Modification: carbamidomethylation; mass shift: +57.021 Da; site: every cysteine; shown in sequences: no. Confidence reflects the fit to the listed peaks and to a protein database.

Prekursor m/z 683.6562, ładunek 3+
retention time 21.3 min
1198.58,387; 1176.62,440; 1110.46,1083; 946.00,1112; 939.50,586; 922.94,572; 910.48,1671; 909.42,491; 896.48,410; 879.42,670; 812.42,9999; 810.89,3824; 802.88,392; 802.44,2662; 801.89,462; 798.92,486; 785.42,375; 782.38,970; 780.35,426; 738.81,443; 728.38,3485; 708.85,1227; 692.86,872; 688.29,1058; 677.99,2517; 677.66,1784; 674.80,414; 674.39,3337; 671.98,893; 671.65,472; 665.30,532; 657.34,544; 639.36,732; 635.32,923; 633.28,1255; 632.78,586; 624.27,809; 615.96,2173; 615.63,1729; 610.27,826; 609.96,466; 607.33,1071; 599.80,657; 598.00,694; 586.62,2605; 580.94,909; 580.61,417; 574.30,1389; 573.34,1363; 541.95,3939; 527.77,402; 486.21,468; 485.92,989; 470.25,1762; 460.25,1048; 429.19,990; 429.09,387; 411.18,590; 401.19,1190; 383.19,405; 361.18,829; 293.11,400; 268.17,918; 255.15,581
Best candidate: GFSHGFFAGSDHQTLVEGR
Confidence in the match: near certain
Share of listed intensity explained: 53%
Bonds covered: 15 of 18
Organism: Myxococcus xanthus
Neutral mass: 2047.947 Da
Residues whose order the peaks leave open: G1-F2, G9-S10, G18-R19
Peaks accounted for:
361.18  y3+
460.25  y4+
573.34  y5+
674.39  y6+
802.44  y7+
939.50  y8+
470.25  y8++
527.77  y9++
1198.58  y11+
599.80  y11++
635.32  y12++
708.85  y13++
782.38  y14++
810.89  y15++
879.42  y16++
586.62  y16+++
922.94  y17++
615.63  y17+++
429.19  b4+
486.21  b5+
633.28  b6+
780.35  b7+
1110.46  b11+
624.27  b12++
688.29  b13++
738.81  b14++
909.42  b17++
785.42  y7-NH3+
801.89  y15-H2O++
411.18  b4-H2O+
401.19  a4+
677.66  precursor-H2O+++
677.99  precursor-NH3+++
615.96  y17+++ isotope

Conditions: The sample was taken from Myxococcus xanthus DK 1622. Conditions of this sample: strain: DK1622 background; material: cells. Digestion of the proteins employed trypsin. Precursors were fragmented using HCD; instrument: Orbitrap Exploris 480.